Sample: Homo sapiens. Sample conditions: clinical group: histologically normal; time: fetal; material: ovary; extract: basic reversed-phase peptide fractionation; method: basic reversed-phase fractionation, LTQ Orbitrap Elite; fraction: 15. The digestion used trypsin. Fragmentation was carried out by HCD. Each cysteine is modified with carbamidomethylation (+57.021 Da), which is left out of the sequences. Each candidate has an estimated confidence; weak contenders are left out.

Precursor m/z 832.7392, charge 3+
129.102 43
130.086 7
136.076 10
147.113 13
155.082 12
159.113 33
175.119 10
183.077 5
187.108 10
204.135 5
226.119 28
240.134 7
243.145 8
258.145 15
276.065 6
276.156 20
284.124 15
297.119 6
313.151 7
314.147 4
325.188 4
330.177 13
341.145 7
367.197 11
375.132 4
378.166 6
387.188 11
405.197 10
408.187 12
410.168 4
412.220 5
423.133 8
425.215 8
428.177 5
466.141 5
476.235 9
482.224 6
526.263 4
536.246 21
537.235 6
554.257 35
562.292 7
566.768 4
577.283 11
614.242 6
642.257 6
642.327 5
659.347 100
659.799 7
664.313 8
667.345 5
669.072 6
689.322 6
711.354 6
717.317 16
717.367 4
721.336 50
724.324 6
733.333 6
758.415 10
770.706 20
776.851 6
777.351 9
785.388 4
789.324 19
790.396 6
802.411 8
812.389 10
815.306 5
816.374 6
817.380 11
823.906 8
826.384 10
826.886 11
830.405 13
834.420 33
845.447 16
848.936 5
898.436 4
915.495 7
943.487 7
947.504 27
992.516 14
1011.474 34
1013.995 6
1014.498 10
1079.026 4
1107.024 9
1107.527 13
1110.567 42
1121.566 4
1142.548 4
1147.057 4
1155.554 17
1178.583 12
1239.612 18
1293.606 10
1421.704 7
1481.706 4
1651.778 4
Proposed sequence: SVPGEGSGEFKKDGEFSVPSSNVR - 99%
Mods: none
Error: +1.2 ppm
Share of listed intensity explained: 36%
Cleavages seen: 15 of 23
Protein: Paternally-expressed gene 3 protein (PEG3, Q9GZU2)
Residues: 907-930
Neutral mass: 2495.196 Da
Residues whose order the peaks leave open: S1-V2, G4-E5, G6-E9, F10-K11, S21-V23
Ions assigned: 159.113 -> a2; 175.119 -> y1; 187.108 -> b2; 284.124 -> PGE internal; 330.177 -> y6²⁺; 341.145 -> PGEG internal; 428.177 -> PGEGS internal; 562.292 -> y5; 642.327 -> y6-NH3; 659.347 -> y6; 711.354 -> y13²⁺; 758.415 -> y7; 770.706 -> y22³⁺; 817.380 -> b16-H2O²⁺; 826.384 -> b16²⁺; 826.886 -> b16²⁺ 13C; 845.447 -> y8; 848.936 -> y15²⁺; 992.516 -> y9; 1011.474 -> b20²⁺; 1013.995 -> y19²⁺; 1014.498 -> y19²⁺ 13C; 1107.024 -> y21²⁺; 1107.527 -> y21²⁺ 13C; 1121.566 -> y10; 1155.554 -> y22²⁺; 1178.583 -> y11; 1293.606 -> y12; 1421.704 -> y13